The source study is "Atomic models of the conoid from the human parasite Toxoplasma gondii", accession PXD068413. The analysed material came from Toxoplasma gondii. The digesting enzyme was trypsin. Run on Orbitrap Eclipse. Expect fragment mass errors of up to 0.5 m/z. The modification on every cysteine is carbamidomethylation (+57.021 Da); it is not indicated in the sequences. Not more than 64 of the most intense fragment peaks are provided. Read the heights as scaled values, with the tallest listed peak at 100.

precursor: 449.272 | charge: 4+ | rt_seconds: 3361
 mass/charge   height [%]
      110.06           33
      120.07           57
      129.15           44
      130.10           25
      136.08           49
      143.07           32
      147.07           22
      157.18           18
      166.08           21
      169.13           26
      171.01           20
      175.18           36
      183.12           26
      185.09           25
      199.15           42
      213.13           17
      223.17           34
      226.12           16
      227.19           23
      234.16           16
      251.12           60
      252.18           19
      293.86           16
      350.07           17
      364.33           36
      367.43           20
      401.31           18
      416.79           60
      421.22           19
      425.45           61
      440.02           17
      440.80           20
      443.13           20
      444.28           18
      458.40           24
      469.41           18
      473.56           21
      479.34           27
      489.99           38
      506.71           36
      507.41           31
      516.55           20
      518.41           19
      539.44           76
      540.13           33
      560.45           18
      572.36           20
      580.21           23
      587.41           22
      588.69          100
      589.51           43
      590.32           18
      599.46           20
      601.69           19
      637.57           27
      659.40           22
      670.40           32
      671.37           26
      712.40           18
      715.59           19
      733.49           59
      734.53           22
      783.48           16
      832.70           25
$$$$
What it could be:
  LHLLDKELVFSRPVK (prob. 0.99)
Calculated monoisotopic mass: 1793.0563 Da
Intensity explained: 29%
Bonds covered: 8 of 14
From protein: Transmembrane protein (TGME49_267590, S8F244)
Neutral mass: 1793.059 Da
Order not fixed by the main ion series: L1-H2, D5-E7, S11-V14
Peak labels:
425.45: b7²⁺
251.12: b2
416.79: y7²⁺
733.49: y6
120.07: Imm-F
129.15: y1-H2O
364.33: b3
223.17: a2
110.06: Imm-H
659.40: y11²⁺
734.53: y6 13C
147.07: y1
367.43: y6²⁺
293.86: y5²⁺